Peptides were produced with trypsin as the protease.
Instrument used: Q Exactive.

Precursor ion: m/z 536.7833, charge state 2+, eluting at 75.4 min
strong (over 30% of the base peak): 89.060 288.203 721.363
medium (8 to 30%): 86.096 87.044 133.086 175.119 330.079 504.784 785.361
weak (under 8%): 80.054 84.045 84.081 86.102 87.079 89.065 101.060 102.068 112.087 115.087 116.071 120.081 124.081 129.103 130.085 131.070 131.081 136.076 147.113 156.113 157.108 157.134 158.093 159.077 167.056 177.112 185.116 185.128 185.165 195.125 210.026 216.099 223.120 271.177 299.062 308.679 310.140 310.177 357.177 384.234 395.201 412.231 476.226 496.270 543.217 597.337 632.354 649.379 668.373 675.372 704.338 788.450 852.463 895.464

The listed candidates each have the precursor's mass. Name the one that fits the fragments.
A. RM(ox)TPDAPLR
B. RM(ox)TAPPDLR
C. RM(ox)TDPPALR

Answer: B
How many b and y ions match? 4 for A, 6 for B and 4 for C.

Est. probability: 0.99
Peak annotations: imm(L/I) 86.096 | imm(R-NH3) 112.087 | y1-H2O 157.108 | y1-NH3 158.093 | y1 175.119 | y2-NH3 271.177 | y2 288.203 | int PPD 310.140 | b4-CH4SO 412.231 | b4 476.226 | precursor-CH4SO++ 504.784 | y5 597.337 | y6 668.373 | b7-CH4SO 721.363 | b7 785.361 | y8-CH4SO 852.463